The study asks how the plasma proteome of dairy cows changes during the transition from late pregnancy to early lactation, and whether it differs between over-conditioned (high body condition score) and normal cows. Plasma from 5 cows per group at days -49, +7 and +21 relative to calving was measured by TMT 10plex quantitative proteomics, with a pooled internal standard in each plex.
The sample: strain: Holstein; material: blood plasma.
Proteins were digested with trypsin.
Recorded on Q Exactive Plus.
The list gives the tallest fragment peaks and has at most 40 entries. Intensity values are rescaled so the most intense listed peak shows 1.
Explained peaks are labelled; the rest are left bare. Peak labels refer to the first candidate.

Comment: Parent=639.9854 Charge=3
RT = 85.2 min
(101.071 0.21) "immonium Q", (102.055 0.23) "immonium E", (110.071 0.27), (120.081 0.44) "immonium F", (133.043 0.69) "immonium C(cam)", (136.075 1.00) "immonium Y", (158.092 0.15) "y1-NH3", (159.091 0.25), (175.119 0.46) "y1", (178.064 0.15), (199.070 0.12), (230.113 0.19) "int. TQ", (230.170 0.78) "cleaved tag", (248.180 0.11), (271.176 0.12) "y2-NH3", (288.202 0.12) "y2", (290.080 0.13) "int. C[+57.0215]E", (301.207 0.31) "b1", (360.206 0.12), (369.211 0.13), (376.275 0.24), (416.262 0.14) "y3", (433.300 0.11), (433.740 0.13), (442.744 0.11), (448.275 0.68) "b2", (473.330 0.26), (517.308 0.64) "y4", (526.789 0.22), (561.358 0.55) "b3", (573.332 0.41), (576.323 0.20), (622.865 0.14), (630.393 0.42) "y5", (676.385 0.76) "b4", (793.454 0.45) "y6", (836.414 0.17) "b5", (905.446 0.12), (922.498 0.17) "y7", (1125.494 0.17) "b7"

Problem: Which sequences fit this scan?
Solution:
1) [+229.1629]-AFLDC[+57.0215]C[+57.0215]EYITQLR	0.99

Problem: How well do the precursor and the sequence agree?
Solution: Calc. m/z 639.9849, error +0.8 ppm.

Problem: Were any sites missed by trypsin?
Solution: No.